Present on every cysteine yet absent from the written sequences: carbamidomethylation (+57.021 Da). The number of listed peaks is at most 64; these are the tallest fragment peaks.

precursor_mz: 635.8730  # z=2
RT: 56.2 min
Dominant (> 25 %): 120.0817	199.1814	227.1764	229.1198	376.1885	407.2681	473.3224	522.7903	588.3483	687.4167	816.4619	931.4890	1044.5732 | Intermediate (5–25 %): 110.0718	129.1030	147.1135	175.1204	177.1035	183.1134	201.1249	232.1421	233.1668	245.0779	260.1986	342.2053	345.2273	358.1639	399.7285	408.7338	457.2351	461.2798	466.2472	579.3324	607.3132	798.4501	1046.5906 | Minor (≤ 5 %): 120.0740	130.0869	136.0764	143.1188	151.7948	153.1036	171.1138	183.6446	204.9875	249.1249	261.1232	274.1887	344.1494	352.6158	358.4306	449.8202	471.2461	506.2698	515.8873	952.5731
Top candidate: ILIDEVDKIGR, confident, 99%
Mods: none
Monoisotopic mass: 1269.7293 Da
Precursor error: +1.7 ppm
Intensity explained: 71%
From protein: Lon protease homolog, mitochondrial (LONP1, P36776)
Residues: 587-597
Protein's organism: Homo sapiens
Explained peaks:
| m/z | ion |
|---|---|
| 175.1204 | y1 |
| 232.1421 | y2 |
| 345.2273 | y3 |
| 473.3224 | y4 |
| 588.3483 | y5 |
| 687.4167 | y6 |
| 816.4619 | y7 |
| 408.7338 | y7²⁺ |
| 931.4890 | y8 |
| 466.2472 | y8²⁺ |
| 1044.5732 | y9 |
| 522.7903 | y9²⁺ |
| 579.3324 | y10²⁺ |
| 227.1764 | b2 |
| 798.4501 | y7-H2O |
| 399.7285 | y7-H2O²⁺ |
| 199.1814 | a2 |
| 143.1188 | int. IG-CO |
| 171.1138 | int. IG |
| 201.1249 | int. ID-CO |
| 229.1198 | int. ID |
| 245.0779 | int. DE |
| 342.2053 | int. LID |
| 344.1494 | int. DEV |
| 358.1639 | int. IDE |
| 457.2351 | int. IDEV |
| 471.2461 | int. LIDE |

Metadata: Material from Homo sapiens was analysed. Which fragmentation method? HCD.